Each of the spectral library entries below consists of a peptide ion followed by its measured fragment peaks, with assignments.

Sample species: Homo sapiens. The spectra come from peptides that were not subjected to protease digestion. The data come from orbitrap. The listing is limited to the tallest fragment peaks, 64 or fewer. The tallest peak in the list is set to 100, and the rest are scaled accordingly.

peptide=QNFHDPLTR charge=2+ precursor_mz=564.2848
84.045;5 (immonium Q-NH3)
84.081;3
86.097;7 (immonium L/I)
101.072;6 (a1)
102.056;1
110.072;10 (immonium H)
112.087;2 (immonium R-NH3)
120.081;11 (immonium F)
128.082;1
129.102;5
136.076;2
147.113;1
158.093;2 (y1-NH3)
159.113;2
173.129;2
175.119;13 (y1)
181.061;2
185.092;2
186.124;1
187.107;2
197.104;3
198.088;3
201.123;3
216.899;2
225.099;9 (b2-H2O)
226.082;4 (b2-NH3)
243.109;6 (b2)
251.103;3
253.093;5 (internal HD)
257.140;2 (internal FH-CO)
259.140;2 (y2-NH3)
273.085;2
276.168;3 (y2)
285.135;2 (internal FH)
372.169;4 (b3-H2O)
390.175;4 (b3)
400.163;2 (internal FHD)
415.219;2
465.190;2
469.278;3 (y4-NH3)
482.214;11
486.304;100 (y4)
509.226;3 (b4-H2O)
510.208;8 (b4-NH3)
546.271;3
583.327;1 (y5-H2O)
601.333;21 (y5)
607.233;2
608.216;2
611.321;1
624.250;15 (b5-H2O)
625.239;28 (b5-NH3)
642.262;2 (b5)
738.391;37 (y6)
744.470;2
755.403;2
835.379;1 (b7-NH3)
885.460;26 (y7)
926.488;8
999.504;5 (y8)
1010.474;9
1074.506;1
1092.515;12
1109.535;82
Match probability: 0.99

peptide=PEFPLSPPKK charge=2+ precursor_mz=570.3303
84.045;1 (immonium E-H2O)
84.081;4 (immonium K-NH3)
86.097;8 (immonium L/I)
101.071;1
102.056;1 (immonium E)
110.072;2
120.081;9 (immonium F)
129.103;6 (y1-H2O)
130.087;4 (y1-NH3)
136.076;3
147.113;6 (y1)
159.113;1
173.129;2 (internal LS-CO)
175.120;3
183.149;2 (internal PL-CO)
185.092;2 (internal SP)
187.108;1
199.108;38 (a2)
201.124;4 (internal LS)
211.144;3 (internal PL)
217.134;2 (internal FP-CO)
226.155;7 (internal PK)
227.103;91 (b2)
245.129;2 (internal FP)
249.124;1
264.135;1
275.208;1 (y2)
298.178;2 (internal PLS)
323.208;20 (internal PPK)
341.219;5
372.262;6 (y3)
374.172;29 (b3)
410.242;2 (internal SPPK)
445.245;1 (internal FPLS)
451.303;5 (y4-H2O)
469.315;56 (y4)
538.339;3 (y5-H2O)
556.348;20 (y5)
620.378;2 (internal PLSPPK)
638.392;3
653.332;2 (b6-H2O)
669.430;8 (y6)
671.341;4 (b6)
748.473;4 (y7-H2O)
766.483;100 (y7)
768.498;6
846.378;1
881.480;1
895.539;4 (y8-H2O)
913.552;67 (y8)
1024.583;3 (y9-H2O)
1042.593;17 (y9)
1139.653;36 (prec)
Match probability: 0.99

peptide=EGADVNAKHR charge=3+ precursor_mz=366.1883
84.044;40 (immonium E-H2O)
84.081;4 (immonium K-NH3)
86.099;1
86.105;2
87.056;3 (immonium N)
88.040;2 (immonium D)
96.045;1
101.072;15 (internal GA-CO)
102.055;8 (a1)
110.072;6 (immonium H)
112.087;1 (immonium R-NH3)
113.071;6
129.066;8 (internal GA)
129.103;11
141.066;19
156.594;1 (y2^2)
158.093;2 (y1-NH3)
159.077;5 (a2)
169.061;21 (b2-H2O)
169.097;2
175.119;22 (y1)
187.072;7 (b2)
187.108;24 (internal DV-CO)
200.139;1 (internal AK)
212.103;5
214.118;4 (internal VN)
215.103;5 (internal DV)
218.109;3
231.123;2
240.097;2 (b3-H2O)
244.093;6 (internal GAD)
256.159;5 (y4^2)
261.150;2
263.168;2
286.142;1 (internal ADV)
304.167;4 (y8^3)
304.667;10 (y5-NH3^2)
309.120;3
312.179;24 (y2)
318.672;1
327.133;1
329.144;2 (internal DVN)
355.125;5 (b4-H2O)
360.184;2 (prec-H2O^3)
402.709;2
411.719;4 (y7-NH3^2)
416.708;1
440.275;15 (y3)
475.251;1 (y9-H2O^2)
501.269;2
511.311;22 (y4)
608.327;10 (y5-NH3)
625.356;92 (y5)
625.458;1
636.326;2
647.325;2
706.402;3
724.417;59 (y6)
734.402;11
821.427;15
839.446;100 (y7)
849.424;3
910.486;19 (y8)
967.509;17 (y9)
Match probability: 0.99

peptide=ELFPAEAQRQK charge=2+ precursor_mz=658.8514
112.087;3 (immonium R-NH3)
120.081;14 (immonium F)
129.103;1 (y1-H2O)
141.102;2 (internal PA-CO)
169.097;3 (internal PA)
175.120;6
195.088;2
201.124;1
215.139;10 (a2)
218.854;2
225.123;2 (b2-H2O)
243.135;16 (b2)
266.160;1
282.157;2
284.172;11
294.156;1
298.141;2 (internal PAE)
372.193;1 (b3-H2O)
518.275;5
535.299;2
559.341;1 (y4)
580.356;2
584.386;1
608.847;2
630.373;6 (y5)
633.303;5
641.338;1
653.331;1
683.385;5
759.413;7 (y6)
766.273;1
799.409;4
830.453;8 (y7)
910.484;6 (y8-NH3)
927.501;100 (y8)
1056.543;1 (y9-H2O)
1074.570;26 (y9)
1158.530;3
1201.546;3
1217.684;27
1262.578;4
1298.686;6
Match probability: 0.99

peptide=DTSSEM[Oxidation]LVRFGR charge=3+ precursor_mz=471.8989
102.056;2 (immonium E)
111.045;4
118.087;2
120.081;5 (immonium F)
126.055;4
129.066;3
129.103;4
133.087;5
136.076;2
144.066;19
151.097;4
157.134;3
159.077;2
159.113;3
171.076;4
175.120;5 (y1)
177.114;2
183.113;2
187.108;2
189.087;22 (a2)
195.123;5
199.072;6 (b2-H2O)
201.087;3
201.123;4
211.647;2
216.913;3
217.082;7 (b2)
225.646;5
226.083;3
229.119;2
229.144;2
244.092;2
274.171;7
286.103;3 (b3-H2O)
287.148;2
325.150;4
330.167;15
343.162;2
374.237;2 (y6^2)
384.257;2
410.227;2
421.209;2
455.250;10
518.278;3 (y4-NH3)
532.269;2
615.271;2
617.352;2 (y5-NH3)
622.821;2
642.396;11
644.374;5
730.432;2 (y6-NH3)
813.464;2
830.498;7 (y7-CH4SO)
894.497;6 (y7)
959.542;8 (y8-CH4SO)
1023.542;9 (y8)
1046.577;30 (y9-CH4SO)
1097.580;2
1110.572;22 (y9)
1115.597;6
1133.607;100 (y10-CH4SO)
1179.595;5 (y10-H2O)
1197.604;49 (y10)
1262.626;3
Match probability: 0.99